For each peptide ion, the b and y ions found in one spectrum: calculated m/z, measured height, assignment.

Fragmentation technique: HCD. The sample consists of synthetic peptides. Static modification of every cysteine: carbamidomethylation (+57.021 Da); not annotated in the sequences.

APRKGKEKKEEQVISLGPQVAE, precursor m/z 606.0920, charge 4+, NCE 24
148.060 18 y1
219.098 37 y2
318.166 5 y3
503.623 3 b13^3
541.318 6 b14^3
543.277 1 y5
570.328 3 b15^3
600.299 2 y6
608.023 11 b16^3
627.030 47 b17^3
659.381 3 b18^3
702.067 100 b19^3
735.090 37 b20^3
754.931 1 b13^2
758.769 9 b21^3
811.473 2 b14^2
854.989 1 b15^2
911.531 3 b16^2
940.042 5 b17^2
1052.597 2 b19^2

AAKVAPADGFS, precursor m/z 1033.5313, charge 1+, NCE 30
143.081 2 b2
253.118 2 y2
271.176 11 b3
370.245 29 b4
425.167 4 y4
441.282 49 b5
496.204 2 y5
538.335 4 b6
593.257 100 y6
609.372 5 b7
664.294 38 y7
724.399 13 b8
763.362 3 y8
781.420 3 b9
891.457 7 y9
928.489 9 b10
962.494 2 y10

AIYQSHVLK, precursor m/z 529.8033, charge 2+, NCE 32
147.113 44 y1
185.128 34 b2
260.197 17 y2
348.192 3 b3
356.211 2 y6^2
359.265 8 y3
437.743 46 y7^2
494.285 11 y8^2
496.324 9 y4
563.282 2 b5
583.356 37 y5
700.341 6 b6
711.415 27 y6
799.410 9 b7
874.478 100 y7
912.494 3 b8
987.562 3 y8

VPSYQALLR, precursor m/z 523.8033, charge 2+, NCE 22
175.119 2 y1
197.128 8 b2
284.160 2 b3
288.203 1 y2
425.743 2 y7^2
447.224 1 b4
472.324 4 y4
474.269 100 y8^2
600.383 4 y5
763.446 3 y6
850.478 11 y7
947.531 4 y8

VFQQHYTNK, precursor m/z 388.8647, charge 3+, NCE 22
147.113 2 y1
247.144 5 b2
261.156 2 y2
331.666 2 y5^2
362.203 3 y3
395.696 2 y6^2
459.725 19 y7^2
525.267 7 y4
533.259 100 y8^2
662.326 4 y5
790.384 4 y6

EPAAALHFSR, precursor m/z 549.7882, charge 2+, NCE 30
175.119 18 y1
227.103 22 b2
262.151 18 y2
330.185 4 y5^2
365.703 12 y6^2
369.177 3 b4
401.222 15 y7^2
409.219 45 y3
436.741 24 y8^2
485.267 29 y9^2
546.278 100 y4
659.362 72 y5
730.399 68 y6
801.437 30 y7
872.474 41 y8

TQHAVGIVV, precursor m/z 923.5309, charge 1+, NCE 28
230.114 1 b2
367.172 44 b3
438.210 83 b4
537.278 80 b5
557.366 2 y6
594.299 49 b6
694.425 27 y7
707.383 100 b7
806.452 60 b8

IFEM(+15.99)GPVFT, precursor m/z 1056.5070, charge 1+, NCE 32
261.160 81 b2
267.134 78 y2
390.202 100 b3
463.255 81 y4
520.277 54 y5
537.238 58 b4
594.259 48 b5
667.312 22 y6
691.312 14 b6
790.380 61 b7
796.355 22 y7
937.449 13 b8

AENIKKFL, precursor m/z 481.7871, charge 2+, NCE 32
132.102 28 y1
201.087 100 b2
279.170 36 y2
315.130 72 b3
324.726 2 y5^2
381.747 60 y6^2
407.265 40 y3
416.240 30 b7^2
428.214 21 b4
446.269 33 y7^2
535.360 70 y4
556.309 3 b5
648.444 24 y5
684.404 20 b6
762.487 41 y6
831.472 14 b7
891.530 4 y7

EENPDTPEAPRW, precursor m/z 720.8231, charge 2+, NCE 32
259.092 19 b2
361.198 1 y2
373.135 7 b3
378.195 8 y6^2
428.719 3 y7^2
458.251 22 y3
529.288 23 y4
534.759 12 y9^2
591.781 2 y10^2
658.331 7 y5
686.263 2 b6
755.383 100 y6
856.431 40 y7
971.458 13 y8
1068.511 50 y9
1182.554 6 y10

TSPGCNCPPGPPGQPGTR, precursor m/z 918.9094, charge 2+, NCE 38
175.119 7 y1
333.188 2 y3
430.241 35 y4
482.254 6 y10^2
530.780 27 y11^2
558.299 4 y5
615.321 5 y6
712.374 14 y7
809.426 29 y8
824.870 6 y16^2
866.448 21 y9
963.501 46 y10
1060.553 100 y11
1220.584 14 y12
1334.627 7 y13
1494.658 1 y14
1551.679 1 y15

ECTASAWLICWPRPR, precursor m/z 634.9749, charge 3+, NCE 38
175.119 34 y1
272.172 47 y2
290.081 19 b2
356.206 11 y5^2
436.221 22 y6^2
492.763 35 y7^2
525.326 29 y4
549.305 59 y8^2
642.345 74 y9^2
677.864 50 y10^2
711.405 17 y5
721.380 100 y11^2
756.898 66 y12^2
807.422 59 y13^2
871.436 39 y6
887.437 4 y14^2
984.520 26 y7
1097.604 15 y8